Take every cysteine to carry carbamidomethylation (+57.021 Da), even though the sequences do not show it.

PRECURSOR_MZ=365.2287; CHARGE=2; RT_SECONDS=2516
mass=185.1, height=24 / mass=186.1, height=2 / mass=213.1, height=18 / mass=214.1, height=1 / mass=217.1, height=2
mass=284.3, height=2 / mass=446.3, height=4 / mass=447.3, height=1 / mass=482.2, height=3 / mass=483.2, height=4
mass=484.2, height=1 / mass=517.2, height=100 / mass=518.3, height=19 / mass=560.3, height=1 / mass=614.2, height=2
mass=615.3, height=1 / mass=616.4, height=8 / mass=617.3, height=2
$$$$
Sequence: LVAGLEK - 0.40; or IVAGIEK - 0.40; or IVAGLEK - 0.15
Mass alone cannot separate the I and L versions.
Observed mass: 728.443 Da
Annotated peaks for the leading candidate: 446.3 y4 | 517.2 y5 | 616.4 y6 | 213.1 b2 | 185.1 a2 | 447.3 y4 isotope | 518.3 y5 isotope | 617.3 y6 isotope

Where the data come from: Digestion of the proteins employed trypsin. Ion dissociation was performed by CID. Expect fragment mass errors of up to 0.5 m/z.